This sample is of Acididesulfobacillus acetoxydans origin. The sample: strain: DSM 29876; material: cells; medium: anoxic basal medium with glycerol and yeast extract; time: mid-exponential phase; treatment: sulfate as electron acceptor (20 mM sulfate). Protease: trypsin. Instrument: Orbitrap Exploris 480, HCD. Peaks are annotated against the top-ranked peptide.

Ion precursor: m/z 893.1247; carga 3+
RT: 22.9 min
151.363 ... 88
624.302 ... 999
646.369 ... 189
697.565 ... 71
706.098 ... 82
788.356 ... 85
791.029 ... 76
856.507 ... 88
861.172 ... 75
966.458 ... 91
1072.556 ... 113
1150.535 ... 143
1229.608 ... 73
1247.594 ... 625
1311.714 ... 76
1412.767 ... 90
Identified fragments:
y12²⁺: 624.302
b7: 646.369
b9: 856.507
y9: 966.458
y11: 1150.535
y12: 1247.594
b14-H2O: 1311.714
b15-H2O: 1412.767
Best match: LAHAGPVPLSEVGTTPPSGATYNPESK
Reliability: about even
Measured neutral mass: 2676.352 Da